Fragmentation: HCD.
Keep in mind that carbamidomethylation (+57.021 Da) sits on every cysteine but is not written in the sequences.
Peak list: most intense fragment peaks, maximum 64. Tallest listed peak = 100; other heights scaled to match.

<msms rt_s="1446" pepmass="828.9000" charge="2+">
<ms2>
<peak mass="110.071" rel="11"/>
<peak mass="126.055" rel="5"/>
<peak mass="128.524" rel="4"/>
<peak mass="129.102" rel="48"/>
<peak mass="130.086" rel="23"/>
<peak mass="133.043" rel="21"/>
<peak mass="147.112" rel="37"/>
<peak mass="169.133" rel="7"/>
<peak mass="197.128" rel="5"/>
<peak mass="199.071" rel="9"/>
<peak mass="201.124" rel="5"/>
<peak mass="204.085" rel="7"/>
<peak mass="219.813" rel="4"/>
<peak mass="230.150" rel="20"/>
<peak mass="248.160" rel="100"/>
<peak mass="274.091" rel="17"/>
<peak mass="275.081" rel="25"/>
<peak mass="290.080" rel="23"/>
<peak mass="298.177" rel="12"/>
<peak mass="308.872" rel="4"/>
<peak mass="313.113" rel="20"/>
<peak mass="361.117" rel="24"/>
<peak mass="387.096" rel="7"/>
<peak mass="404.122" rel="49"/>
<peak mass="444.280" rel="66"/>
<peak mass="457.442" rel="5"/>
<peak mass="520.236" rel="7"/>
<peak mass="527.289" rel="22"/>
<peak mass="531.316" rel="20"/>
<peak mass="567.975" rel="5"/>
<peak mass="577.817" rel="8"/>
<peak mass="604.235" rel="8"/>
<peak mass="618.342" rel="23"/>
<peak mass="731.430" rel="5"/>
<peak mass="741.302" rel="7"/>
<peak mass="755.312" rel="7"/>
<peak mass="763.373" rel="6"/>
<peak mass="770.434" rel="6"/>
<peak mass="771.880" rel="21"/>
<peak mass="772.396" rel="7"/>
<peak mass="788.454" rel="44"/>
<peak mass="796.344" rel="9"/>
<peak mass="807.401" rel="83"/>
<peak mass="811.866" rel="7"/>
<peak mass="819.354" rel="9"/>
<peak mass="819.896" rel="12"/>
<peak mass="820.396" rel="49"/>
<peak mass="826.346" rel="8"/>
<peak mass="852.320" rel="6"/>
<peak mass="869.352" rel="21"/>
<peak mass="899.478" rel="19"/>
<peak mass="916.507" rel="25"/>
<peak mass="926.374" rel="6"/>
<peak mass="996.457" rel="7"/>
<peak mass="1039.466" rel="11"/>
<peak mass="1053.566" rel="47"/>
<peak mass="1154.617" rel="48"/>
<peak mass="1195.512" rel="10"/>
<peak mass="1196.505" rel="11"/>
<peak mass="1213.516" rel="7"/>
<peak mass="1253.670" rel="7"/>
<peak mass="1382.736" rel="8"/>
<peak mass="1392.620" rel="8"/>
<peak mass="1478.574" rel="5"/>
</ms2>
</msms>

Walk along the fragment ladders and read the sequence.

With a charge of 2+, the precursor at m/z 828.9000 amounts to 1655.785 Da as a neutral molecule.

y series (read from the C-terminus; start 19.018, water plus a proton):
y1 147.112: +128.094 = K
y2 248.160: +101.048 = T
y4 444.280: +196.120 = a gap, perhaps P + V
y5 531.316: +87.036 = S
y6 618.342: +87.026 = S
y7 731.430: +113.088 = L/I
y8 788.454: +57.024 = G
y9 916.507: +128.053 = Q
y10 1053.566: +137.059 = H
y11 1154.617: +101.051 = T
y12 1253.670: +99.053 = V
Intact peptide (MH+) less the final y ion: 403.12 = a gap, not read here

b series, read from the N-terminus, beginning at a proton (1.007):
b2 275.081: +274.074 = a gap, perhaps C(+57.02) + N
b3 404.122: +129.041 = E
b5 604.235: +200.113 = a gap, perhaps L/I + S, or T + V
b6 741.302: +137.067 = H
b7 869.352: +128.050 = Q
b8 926.374: +57.022 = G
b9 1039.466: +113.092 = L/I
b11 1213.516: +174.050 = possibly S + S

Sequence with mass gaps: <274.074>EVTHQGLSS<196.120>TK. Each L may be isoleucine.

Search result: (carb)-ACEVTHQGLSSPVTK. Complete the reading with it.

274.074: (carb)-AC(cam), 274.074 by calculation
196.120: PV, 196.121 by calculation
Its calculated mass is 1655.794 Da, and the precursor gives 1655.785.

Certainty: 0.90
Marked peaks:
y1 147.112
y2 248.160
y4 444.280
y5 531.316
y6 618.342
y7 731.430
y8 788.454
y9 916.507
y10 1053.566
y10(2+) 527.289
y11 1154.617
y11(2+) 577.817
y12 1253.670
y13 1382.736
y14(2+) 771.880
b2 275.081
b3 404.122
b5 604.235
b6 741.302
b7 869.352
b8 926.374
b9 1039.466
b9(2+) 520.236
b11 1213.516
y1-H2O 129.102
y1-NH3 130.086
y2-H2O 230.150
y8-H2O 770.434
y9-NH3 899.478
y14-NH3(2+) 763.373
b7-NH3 852.320
b11-H2O 1195.512
b11-NH3 1196.505
b13-NH3 1392.620
parent-H2O(2+) 819.896
parent-NH3(2+) 820.396
PV-CO internal 169.133
PV internal 197.128
VT internal 201.124
CE internal 290.080
PVT internal 298.177
immonium H 110.071
immonium C(cam) 133.043